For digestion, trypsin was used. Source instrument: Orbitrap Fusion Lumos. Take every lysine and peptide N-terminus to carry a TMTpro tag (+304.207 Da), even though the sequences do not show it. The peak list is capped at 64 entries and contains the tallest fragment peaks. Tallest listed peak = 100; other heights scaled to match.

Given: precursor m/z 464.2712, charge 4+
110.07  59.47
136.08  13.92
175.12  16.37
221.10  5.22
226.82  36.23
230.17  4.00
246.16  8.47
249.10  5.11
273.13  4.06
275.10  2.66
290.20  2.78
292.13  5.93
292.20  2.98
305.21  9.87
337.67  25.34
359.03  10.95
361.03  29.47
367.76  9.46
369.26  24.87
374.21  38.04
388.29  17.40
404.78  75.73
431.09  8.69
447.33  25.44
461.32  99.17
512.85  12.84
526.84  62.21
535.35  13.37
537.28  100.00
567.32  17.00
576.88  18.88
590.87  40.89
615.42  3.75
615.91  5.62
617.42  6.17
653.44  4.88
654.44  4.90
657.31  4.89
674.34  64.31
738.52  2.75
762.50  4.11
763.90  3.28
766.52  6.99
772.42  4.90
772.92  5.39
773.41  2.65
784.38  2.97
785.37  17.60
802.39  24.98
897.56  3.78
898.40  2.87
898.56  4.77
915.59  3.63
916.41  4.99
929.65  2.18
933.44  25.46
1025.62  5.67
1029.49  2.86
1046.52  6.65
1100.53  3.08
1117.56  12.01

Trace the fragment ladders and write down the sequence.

With m/z 464.2712 and charge 4+, the precursor has a neutral mass of 1853.056 Da.

Take water plus a proton (19.018) as the start and read the y series from the C-terminus:
y1 175.12: +156.10 = R
y2 246.16: +71.04 = A
y3 374.21: +128.05 = Q
y4 537.28: +163.07 = Y
y5 674.34: +137.06 = H
y6 802.39: +128.05 = Q
y7 933.44: +131.05 = M
y8 1046.52: +113.08 = L/I
y9 1117.56: +71.04 = A
From the final y ion to the full peptide (MH+): 736.50 = K(+304.21) with the terminal +304.21

KAIMQHYQAR is the matched peptide, and its calculated mass is 1853.059 Da. The ladders do not distinguish L from I.

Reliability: secure
Assigned peaks:
537.28	y4
461.32	b3 2+
404.78	b2 2+
674.34	y5
526.84	b4 2+
110.07	imm H
590.87	b5 2+
374.21	y3
933.44	y7
337.67	y5 2+
802.39	y6
369.26	b1 2+
785.37	y6-NH3
175.12	y1
136.08	imm Y
1117.56	y9
305.21	intact tag
246.16	y2
1046.52	y8
292.13	YQ internal
916.41	y7-NH3
657.31	y5-NH3
1100.53	y9-NH3
1029.49	y8-NH3